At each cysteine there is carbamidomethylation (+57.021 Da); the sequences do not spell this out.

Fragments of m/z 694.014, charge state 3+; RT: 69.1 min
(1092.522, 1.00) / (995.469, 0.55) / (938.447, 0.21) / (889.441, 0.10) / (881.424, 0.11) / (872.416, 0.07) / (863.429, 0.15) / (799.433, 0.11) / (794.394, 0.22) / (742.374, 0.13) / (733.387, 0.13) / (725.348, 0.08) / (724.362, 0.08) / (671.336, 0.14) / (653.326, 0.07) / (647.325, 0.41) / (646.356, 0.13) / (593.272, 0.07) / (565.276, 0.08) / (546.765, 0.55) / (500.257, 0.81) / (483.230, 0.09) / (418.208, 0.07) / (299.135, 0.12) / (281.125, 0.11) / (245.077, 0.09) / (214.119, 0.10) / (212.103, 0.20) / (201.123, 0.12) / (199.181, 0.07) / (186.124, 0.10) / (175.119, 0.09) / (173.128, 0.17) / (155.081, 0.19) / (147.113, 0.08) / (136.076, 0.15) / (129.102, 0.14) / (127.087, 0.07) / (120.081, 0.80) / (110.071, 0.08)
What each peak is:
175.119 → y1 +R
500.257 → y5
647.325 → y6 +F
794.394 → y7 +F
881.424 → y8 +S
938.447 → y9 +G
995.469 → y10 +G
1092.522 → y11 +P
546.765 → y11^2+
201.123 → b2 +SL
671.336 → b6
742.374 → b7 +A
889.441 → b8 +F
483.230 → y5-NH3
653.326 → b6-H2O
724.362 → b7-H2O
725.348 → b7-NH3
872.416 → b8-NH3
173.128 → a2
127.087 → internal PG-CO
155.081 → internal PG
186.124 → internal NV-CO
212.103 → internal PN
214.119 → internal NV
299.135 → internal PGGS
593.272 → internal PGGSFF
120.081 → F immonium
Top candidate: SLEQNVAFVPGGSFFPNGGR 99%
PTMs: none
Elemental formula: C94H138N26O28
Theoretical neutral mass: 2079.0174 Da
Share of listed intensity explained: 83%
Order not shown by the fragments: S1-L2, E3-V6, P16-G19

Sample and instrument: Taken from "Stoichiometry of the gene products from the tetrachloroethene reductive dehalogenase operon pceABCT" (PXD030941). The sample originates from Dehalobacter restrictus. Proteolytic enzyme: trypsin. Fragmentation by HCD; spectra measured on Orbitrap Exploris 480.